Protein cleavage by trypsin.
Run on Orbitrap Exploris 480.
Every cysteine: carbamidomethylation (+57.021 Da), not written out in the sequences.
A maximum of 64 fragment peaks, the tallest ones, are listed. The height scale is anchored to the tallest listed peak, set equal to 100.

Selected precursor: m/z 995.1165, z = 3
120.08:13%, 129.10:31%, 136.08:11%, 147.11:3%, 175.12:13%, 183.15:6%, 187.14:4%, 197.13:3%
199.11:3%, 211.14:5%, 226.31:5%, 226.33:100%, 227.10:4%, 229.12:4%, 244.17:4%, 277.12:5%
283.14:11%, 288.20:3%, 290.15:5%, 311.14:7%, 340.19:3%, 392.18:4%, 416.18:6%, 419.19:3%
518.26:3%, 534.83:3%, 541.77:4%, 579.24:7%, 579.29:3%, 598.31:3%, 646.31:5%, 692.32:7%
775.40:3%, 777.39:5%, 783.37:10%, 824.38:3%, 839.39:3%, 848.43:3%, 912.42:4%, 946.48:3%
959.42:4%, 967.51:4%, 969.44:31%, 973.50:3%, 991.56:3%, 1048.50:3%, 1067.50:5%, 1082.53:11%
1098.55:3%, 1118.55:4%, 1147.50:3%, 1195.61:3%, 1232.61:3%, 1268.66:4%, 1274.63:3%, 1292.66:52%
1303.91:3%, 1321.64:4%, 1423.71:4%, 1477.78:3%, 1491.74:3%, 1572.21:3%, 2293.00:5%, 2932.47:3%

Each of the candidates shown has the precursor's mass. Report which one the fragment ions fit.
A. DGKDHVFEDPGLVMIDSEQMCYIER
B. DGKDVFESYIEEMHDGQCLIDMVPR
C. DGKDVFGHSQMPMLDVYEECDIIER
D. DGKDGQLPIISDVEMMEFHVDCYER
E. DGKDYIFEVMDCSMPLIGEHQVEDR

Answer E: DGKDYIFEVMDCSMPLIGEHQVEDR.

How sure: firm, 99%
Fragment matches:
y11 1292.66
y8 969.44
y1 175.12
F immonium 120.08
Y immonium 136.08
b3-H2O 283.14
y9 1082.53
y6 783.37
b6 692.32
b5 579.24
b4 416.18
internal-PL-CO 183.15
internal-PL 211.14
y5 646.31
b9 1067.50
internal-FE 277.12
y2 290.15
y12 1423.71
internal-EV 229.12
y7 912.42
internal-DYI 392.18
y9 2+ 541.77
y3 419.19
y10 1195.61
y4 518.26
b7 839.39
y10 2+ 598.31